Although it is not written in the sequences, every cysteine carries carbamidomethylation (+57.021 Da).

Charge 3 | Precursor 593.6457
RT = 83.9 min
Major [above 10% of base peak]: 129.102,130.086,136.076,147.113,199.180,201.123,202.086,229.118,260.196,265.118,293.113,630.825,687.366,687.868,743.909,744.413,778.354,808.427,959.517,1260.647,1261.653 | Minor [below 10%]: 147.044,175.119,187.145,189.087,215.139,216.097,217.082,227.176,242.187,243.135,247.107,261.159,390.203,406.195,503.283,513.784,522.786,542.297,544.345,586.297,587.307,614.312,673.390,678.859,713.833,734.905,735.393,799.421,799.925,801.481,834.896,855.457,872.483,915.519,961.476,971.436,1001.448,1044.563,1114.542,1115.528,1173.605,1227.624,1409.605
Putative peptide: YELLSEENKENGIIK (confidence 0.99)
PTMs: none
Formula: C78H127N19O28
Mass error: +3.1 ppm
From protein: Bromodomain adjacent to zinc finger domain protein 1A (BAZ1A, Q9NRL2)
Protein positions: 1015-1029
Taxon: Homo sapiens
Residues the ladder does not order: N11-G12
Labelled peaks:
y1 147.113
y2 260.196
y3^2+ 187.145
y5 544.345
y6 673.390
y7 801.481
y8 915.519
y9 1044.563
y9^2+ 522.786
y10 1173.605
y10^2+ 587.307
y11 1260.647
y11^2+ 630.825
y12^2+ 687.366
y13^2+ 743.909
y14^2+ 808.427
b2 293.113
b3 406.195
y1-H2O 129.102
y1-NH3 130.086
y2-H2O 242.187
y9-H2O^2+ 513.784
y12-NH3^2+ 678.859
y13-H2O^2+ 734.905
y13-NH3^2+ 735.393
y14-H2O^2+ 799.421
y14-NH3^2+ 799.925
a2 265.118
internal SE-CO 189.087
internal LL-CO 199.180
internal LS 201.123
internal EL-CO 215.139
internal SE 217.082
internal LL 227.176
internal EL 243.135
immonium Y 136.076
y12^2+ isotope 687.868
y13^2+ isotope 744.413
y11 isotope 1261.653

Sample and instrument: The sample originates from Homo sapiens. Recorded for this sample: strain: LoVo. The protein sample was treated with trypsin for digestion. Fragmentation by HCD.